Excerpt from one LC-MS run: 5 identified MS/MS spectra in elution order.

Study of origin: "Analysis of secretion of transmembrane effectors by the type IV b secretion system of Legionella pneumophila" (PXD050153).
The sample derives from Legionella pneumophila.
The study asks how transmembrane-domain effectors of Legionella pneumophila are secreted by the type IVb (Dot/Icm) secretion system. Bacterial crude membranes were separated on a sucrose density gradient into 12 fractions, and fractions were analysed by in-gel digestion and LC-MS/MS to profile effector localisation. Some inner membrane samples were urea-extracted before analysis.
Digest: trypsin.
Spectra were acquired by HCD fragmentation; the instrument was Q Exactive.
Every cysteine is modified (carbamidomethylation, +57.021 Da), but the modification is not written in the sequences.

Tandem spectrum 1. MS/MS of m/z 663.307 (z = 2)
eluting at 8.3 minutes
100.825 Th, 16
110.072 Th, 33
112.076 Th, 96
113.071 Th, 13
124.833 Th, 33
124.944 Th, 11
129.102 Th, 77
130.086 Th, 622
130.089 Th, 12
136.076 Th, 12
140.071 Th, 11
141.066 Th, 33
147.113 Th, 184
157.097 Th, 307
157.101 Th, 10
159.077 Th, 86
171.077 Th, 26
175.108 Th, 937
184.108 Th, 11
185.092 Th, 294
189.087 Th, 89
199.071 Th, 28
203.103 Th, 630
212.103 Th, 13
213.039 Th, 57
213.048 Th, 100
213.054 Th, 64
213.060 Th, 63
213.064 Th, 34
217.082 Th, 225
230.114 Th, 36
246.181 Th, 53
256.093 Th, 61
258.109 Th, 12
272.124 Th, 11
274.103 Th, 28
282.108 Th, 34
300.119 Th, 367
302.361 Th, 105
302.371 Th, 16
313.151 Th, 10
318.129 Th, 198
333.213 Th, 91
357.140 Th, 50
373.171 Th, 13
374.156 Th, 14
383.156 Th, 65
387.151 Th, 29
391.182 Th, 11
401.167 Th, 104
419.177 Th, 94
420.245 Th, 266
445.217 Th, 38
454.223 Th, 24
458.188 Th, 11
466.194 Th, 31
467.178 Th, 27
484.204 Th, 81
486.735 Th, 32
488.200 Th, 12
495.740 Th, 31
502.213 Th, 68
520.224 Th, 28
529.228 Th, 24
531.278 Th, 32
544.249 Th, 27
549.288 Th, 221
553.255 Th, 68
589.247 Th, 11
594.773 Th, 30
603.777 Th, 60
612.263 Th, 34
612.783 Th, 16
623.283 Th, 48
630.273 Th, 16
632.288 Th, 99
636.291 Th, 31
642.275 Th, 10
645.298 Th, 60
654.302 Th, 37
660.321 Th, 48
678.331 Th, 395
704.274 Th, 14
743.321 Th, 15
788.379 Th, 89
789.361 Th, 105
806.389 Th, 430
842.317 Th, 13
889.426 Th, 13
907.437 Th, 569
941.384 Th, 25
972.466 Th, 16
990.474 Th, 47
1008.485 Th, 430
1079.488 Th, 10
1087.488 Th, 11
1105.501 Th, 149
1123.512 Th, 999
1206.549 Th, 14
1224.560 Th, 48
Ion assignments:
147.113,y1
246.181,y2
333.213,y3
420.245,y4
549.288,y5
678.331,y6
806.389,y7
907.437,y8
454.223,y8++
1008.485,y9
1123.512,y10
1224.560,y11
612.783,y11++
203.103,b2
318.129,b3
419.177,b4
520.224,b5
129.102,y1-H2O
130.086,y1-NH3
531.278,y5-H2O
660.321,y6-H2O
788.379,y7-H2O
789.361,y7-NH3
889.426,y8-H2O
445.217,y8-H2O++
990.474,y9-H2O
495.740,y9-H2O++
1105.501,y10-H2O
553.255,y10-H2O++
1206.549,y11-H2O
603.777,y11-H2O++
185.092,b2-H2O
300.119,b3-H2O
401.167,b4-H2O
502.213,b5-H2O
630.273,b6-H2O
175.108,a2
391.182,a4
654.302,p-H2O++
189.087,internal TD-CO
199.071,internal TD-H2O
212.103,internal TQ-H2O
217.082,internal TD
230.114,internal TQ
258.109,internal QE
387.151,internal QEE
488.200,internal TQEE
Best match: TTDTTQEESSVK
Match probability: 99%
Modified residues: none | Theoretical neutral mass: 1324.5994 Da | From protein: Calmodulin-dependent glutamylase SidJ (sidJ, Q5ZTK6) | Protein positions: 37-48 | Neutral mass: 1324.599 Da

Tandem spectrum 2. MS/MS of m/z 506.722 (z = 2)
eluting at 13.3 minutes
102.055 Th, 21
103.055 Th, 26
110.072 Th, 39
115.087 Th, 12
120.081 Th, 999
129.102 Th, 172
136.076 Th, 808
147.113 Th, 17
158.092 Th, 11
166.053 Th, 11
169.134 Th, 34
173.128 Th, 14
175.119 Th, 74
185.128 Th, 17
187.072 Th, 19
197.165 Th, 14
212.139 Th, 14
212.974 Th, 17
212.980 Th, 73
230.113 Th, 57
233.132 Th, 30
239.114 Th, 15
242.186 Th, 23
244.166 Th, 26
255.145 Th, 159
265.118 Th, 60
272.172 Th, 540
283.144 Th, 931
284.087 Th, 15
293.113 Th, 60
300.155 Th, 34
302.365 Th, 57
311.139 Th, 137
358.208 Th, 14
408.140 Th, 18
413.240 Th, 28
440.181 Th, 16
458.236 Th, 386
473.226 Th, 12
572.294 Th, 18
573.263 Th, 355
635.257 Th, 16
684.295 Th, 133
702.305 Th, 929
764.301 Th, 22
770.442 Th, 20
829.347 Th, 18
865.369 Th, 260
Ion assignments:
175.119,y1
272.172,y2
458.236,y4
573.263,y5
702.305,y6
865.369,y7
311.139,b2
440.181,b3
158.092,y1-NH3
255.145,y2-NH3
684.295,y6-H2O
283.144,a2
187.072,internal GE
265.118,internal YE-CO
293.113,internal YE
408.140,internal YED
102.055,imm(E)
120.081,imm(F)
136.076,imm(Y)
Best match: FYEDGEPR
Match probability: 99%
Modified residues: none | Theoretical neutral mass: 1011.4298 Da | Neutral mass: 1011.429 Da

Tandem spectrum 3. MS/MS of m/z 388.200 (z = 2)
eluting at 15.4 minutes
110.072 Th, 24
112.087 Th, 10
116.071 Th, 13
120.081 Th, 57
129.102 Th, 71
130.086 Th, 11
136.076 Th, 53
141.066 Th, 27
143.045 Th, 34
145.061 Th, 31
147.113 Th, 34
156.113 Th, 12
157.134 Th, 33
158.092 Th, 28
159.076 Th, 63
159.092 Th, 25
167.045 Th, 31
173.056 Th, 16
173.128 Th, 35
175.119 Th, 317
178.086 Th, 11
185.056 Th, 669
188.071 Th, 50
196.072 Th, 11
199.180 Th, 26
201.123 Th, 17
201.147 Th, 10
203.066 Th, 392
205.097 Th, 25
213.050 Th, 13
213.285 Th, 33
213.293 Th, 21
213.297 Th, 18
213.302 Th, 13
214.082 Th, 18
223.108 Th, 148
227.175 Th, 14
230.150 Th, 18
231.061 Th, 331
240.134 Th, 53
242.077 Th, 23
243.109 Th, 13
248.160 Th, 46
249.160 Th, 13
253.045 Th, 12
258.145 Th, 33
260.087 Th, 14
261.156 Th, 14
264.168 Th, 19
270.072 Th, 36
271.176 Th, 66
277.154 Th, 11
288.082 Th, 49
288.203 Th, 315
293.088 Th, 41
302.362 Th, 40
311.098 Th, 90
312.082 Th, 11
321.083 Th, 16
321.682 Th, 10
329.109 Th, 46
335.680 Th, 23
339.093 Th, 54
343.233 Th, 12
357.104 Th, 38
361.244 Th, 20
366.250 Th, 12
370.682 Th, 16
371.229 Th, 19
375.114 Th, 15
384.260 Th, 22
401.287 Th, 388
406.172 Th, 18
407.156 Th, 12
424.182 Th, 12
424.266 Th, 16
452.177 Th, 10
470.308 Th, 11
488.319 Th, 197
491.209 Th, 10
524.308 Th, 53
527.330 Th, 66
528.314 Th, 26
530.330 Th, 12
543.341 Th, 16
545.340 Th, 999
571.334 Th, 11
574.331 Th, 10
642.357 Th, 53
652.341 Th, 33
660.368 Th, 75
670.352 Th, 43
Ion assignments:
175.119,y1
288.203,y2
401.287,y3
488.319,y4
545.340,y5
660.368,y6
231.061,b2
288.082,b3
375.114,b4
158.092,y1-NH3
271.176,y2-NH3
384.260,y3-NH3
470.308,y4-H2O
527.330,y5-H2O
528.314,y5-NH3
264.168,y5-H2O++
642.357,y6-H2O
321.682,y6-H2O++
213.050,b2-H2O
270.072,b3-H2O
357.104,b4-H2O
203.066,a2
260.087,a3
145.061,internal GS
173.056,internal DG
173.128,internal SL-CO
199.180,internal LI-CO
201.123,internal SL
227.175,internal LI
240.134,internal GSL-H2O
258.145,internal GSL
371.229,internal GSLI
112.087,imm(R-NH3)
Best match: DDGSLIR
Match probability: 99%
Modified residues: none | Theoretical neutral mass: 774.3872 Da | From protein: Large ribosomal subunit protein uL14 (rplN, Q5ZYN3) | Protein positions: 72-78 | Neutral mass: 774.385 Da

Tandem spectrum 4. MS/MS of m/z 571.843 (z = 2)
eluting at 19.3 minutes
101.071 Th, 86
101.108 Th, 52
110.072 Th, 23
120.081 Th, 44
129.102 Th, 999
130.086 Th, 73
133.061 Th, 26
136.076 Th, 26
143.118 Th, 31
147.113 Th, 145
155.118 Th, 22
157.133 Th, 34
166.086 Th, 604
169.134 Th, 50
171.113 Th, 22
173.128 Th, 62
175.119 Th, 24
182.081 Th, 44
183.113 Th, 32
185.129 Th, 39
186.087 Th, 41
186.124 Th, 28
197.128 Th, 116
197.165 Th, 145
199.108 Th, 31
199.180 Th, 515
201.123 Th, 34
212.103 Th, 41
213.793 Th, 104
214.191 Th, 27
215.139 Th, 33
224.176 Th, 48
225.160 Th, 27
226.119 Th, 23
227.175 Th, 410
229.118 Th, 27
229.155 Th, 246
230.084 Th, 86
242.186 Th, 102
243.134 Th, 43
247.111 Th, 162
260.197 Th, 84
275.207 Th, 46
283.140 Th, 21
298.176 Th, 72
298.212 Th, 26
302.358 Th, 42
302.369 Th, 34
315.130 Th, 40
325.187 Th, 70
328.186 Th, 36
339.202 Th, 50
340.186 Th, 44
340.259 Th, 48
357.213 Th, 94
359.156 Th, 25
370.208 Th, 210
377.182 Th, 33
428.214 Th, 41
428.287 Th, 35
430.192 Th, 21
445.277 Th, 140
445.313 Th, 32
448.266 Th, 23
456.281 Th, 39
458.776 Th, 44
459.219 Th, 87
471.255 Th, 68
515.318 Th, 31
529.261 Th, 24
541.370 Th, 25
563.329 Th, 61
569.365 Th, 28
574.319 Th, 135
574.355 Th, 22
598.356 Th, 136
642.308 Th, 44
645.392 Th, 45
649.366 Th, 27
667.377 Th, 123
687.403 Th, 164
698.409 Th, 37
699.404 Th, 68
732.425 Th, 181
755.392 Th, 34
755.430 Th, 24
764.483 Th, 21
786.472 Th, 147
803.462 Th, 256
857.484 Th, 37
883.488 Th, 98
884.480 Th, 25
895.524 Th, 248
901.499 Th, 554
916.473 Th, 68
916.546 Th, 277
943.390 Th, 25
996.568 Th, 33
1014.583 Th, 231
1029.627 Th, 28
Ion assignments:
147.113,y1
260.197,y2
445.277,y4
574.319,y5
687.403,y6
786.472,y7
901.499,y8
1014.583,y9
242.186,b2
357.213,b3
456.281,b4
569.365,b5
698.409,b6
755.430,b7
883.488,b8
996.568,b9
129.102,y1-H2O
130.086,y1-NH3
884.480,y8-NH3
224.176,b2-H2O
225.160,b2-NH3
339.202,b3-H2O
340.186,b3-NH3
101.108,a1
214.191,a2
428.287,a4
541.370,a5
563.329,p-NH3++
315.130,internal EGQ
328.186,internal IDV
428.214,internal IEGQ
101.071,imm(Q)
Best match: KIDVIEGQIK
Match probability: 99%
Modified residues: none | Theoretical neutral mass: 1141.6707 Da | Neutral mass: 1141.671 Da

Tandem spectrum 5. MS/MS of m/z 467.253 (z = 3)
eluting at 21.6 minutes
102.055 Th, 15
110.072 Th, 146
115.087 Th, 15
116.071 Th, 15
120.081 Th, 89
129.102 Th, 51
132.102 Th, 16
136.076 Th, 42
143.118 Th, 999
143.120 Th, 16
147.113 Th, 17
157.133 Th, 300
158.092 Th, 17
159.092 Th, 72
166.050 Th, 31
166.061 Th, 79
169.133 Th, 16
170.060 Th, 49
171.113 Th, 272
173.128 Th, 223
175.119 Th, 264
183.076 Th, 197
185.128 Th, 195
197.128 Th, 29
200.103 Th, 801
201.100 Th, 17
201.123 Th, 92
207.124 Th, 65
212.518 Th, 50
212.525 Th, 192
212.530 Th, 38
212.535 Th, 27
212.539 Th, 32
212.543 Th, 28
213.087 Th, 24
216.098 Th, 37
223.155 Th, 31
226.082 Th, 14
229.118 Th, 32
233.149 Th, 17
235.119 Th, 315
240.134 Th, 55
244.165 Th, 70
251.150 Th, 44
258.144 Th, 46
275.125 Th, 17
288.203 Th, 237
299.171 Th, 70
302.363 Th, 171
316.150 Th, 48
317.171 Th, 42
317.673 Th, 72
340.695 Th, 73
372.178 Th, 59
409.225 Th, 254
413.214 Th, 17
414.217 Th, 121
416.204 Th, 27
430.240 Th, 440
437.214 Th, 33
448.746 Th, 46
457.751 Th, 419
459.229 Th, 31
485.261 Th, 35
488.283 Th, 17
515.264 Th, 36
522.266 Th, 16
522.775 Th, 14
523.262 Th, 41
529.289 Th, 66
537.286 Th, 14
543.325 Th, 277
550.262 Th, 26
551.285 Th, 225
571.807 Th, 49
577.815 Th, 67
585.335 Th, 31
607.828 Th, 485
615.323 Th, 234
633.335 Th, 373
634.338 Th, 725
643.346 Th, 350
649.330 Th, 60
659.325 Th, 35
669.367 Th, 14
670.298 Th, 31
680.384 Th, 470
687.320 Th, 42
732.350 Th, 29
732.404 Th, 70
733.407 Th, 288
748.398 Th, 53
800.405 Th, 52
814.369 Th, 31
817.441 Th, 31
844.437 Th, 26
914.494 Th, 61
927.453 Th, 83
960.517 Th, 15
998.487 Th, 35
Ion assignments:
175.119,y1
430.240,y4
543.325,y5
680.384,y6
340.695,y6++
817.441,y7
409.225,y7++
914.494,y8
457.751,y8++
515.264,y9++
571.807,y10++
615.323,y11++
171.113,b2
258.144,b3
158.092,y1-NH3
413.214,y4-NH3
448.746,y8-H2O++
240.134,b3-H2O
143.118,a2
316.150,internal SLD
372.178,internal PHH
485.261,internal PHHL
110.072,imm(H)
Best match: GLSLDPHHLPSAR
Match probability: 99%
Modified residues: none | Theoretical neutral mass: 1398.7368 Da | Neutral mass: 1398.737 Da